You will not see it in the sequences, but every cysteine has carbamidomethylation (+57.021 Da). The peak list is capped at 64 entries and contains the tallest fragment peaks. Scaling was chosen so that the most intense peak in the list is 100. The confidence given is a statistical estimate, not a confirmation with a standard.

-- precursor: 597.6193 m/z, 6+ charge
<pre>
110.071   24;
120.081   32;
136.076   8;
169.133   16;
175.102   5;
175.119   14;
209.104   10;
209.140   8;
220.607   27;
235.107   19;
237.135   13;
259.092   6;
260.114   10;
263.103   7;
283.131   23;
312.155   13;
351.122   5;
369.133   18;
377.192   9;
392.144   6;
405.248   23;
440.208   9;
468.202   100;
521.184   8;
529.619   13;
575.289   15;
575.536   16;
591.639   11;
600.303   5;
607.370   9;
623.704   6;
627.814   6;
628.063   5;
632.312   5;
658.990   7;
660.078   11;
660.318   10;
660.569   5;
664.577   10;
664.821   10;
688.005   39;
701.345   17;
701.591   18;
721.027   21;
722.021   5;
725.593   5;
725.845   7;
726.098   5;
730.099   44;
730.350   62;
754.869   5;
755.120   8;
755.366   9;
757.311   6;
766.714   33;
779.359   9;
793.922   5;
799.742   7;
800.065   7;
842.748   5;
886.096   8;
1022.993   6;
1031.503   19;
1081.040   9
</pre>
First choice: HACVPVDFEEVHVSSN(+0.98)ADEEDIRNAIMAIRR
Match confidence: probable, 85%
Alternative assignments: none in contention
Chemical formula: C150H238N46O52S2
Calculated mass: 3579.6835 Da
Intensity explained: 58%
Bonds covered: 15 of 30
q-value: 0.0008
Observed mass: 3579.672 Da
Stretches of unproven order: H1-A2, V6-D7, F8-E9, S15-N16, A17-D18, E19-D21, I22-R30
Interpreted peaks: 110.071 (imm H), 120.081 (imm F), 175.119 (y1), 209.104 (b2), 209.140 (internal VH-CO), 235.107 (internal DF-CO), 237.135 (internal VH), 259.092 (internal EE), 263.103 (internal DF), 283.131 (b5++), 312.155 (internal PVD), 351.122 (b3-H2O), 369.133 (b3), 392.144 (internal DFE), 405.248 (y10+++), 440.208 (a4), 468.202 (b4), 521.184 (internal DFEE), 529.619 (y13+++), 591.639 (y15+++), 607.370 (y10++), 658.990 (y17+++), 688.005 (y18+++), 721.027 (y19+++), 766.714 (y20+++), 779.359 (b7), 793.922 (y13++), 799.742 (y21+++), 842.748 (y22+++), 1022.993 (y18-NH3++), 1031.503 (y18++), 1081.040 (y19++)

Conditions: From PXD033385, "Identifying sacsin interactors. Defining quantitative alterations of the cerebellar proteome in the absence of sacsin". Organisms in this study: Homo sapiens and Mus musculus. For digestion, trypsin was used. MS2 fragmentation method: HCD.